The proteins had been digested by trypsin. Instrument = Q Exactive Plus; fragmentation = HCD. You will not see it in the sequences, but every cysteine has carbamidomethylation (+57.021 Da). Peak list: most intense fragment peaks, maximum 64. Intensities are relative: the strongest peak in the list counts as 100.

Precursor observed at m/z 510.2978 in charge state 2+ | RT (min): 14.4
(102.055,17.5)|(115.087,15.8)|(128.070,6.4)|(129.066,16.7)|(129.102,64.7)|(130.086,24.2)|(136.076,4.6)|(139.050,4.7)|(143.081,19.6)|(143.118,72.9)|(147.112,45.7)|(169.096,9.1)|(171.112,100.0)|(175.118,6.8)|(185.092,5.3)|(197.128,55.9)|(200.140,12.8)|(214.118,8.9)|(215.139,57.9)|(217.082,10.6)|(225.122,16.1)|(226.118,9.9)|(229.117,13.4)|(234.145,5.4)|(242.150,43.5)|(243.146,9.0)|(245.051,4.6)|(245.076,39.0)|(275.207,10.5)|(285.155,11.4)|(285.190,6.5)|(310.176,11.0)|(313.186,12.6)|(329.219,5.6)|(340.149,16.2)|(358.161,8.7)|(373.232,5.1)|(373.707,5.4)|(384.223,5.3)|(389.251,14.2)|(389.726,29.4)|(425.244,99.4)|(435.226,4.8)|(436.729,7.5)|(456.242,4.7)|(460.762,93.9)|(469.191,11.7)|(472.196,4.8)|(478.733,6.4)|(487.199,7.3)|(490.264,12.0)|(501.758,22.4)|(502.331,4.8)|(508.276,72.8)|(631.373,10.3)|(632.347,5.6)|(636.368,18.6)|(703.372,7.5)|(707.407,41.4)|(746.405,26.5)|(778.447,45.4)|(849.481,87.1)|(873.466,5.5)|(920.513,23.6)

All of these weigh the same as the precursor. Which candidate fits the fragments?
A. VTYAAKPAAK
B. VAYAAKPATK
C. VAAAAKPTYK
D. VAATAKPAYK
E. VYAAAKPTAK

C

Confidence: very strong
Peak annotations: 171.112 b2, 425.244 y8 2+, 460.762 y9 2+, 849.481 y8, 143.118 a2, 508.276 y4, 129.102 y1-H2O, 147.112 y1, 778.447 y7, 242.150 b3, 707.407 y6, 389.726 y7 2+, 130.086 y1-NH3, 920.513 y9, 143.081 int(AA), 636.368 y5, 115.087 int(AA-CO), 200.140 int(AK), 313.186 b4, 490.264 y4-H2O, 285.155 int(AAAA), 310.176 y2, 214.118 int(AAA), 285.190 a4, 384.223 b5, 136.076 Imm-Y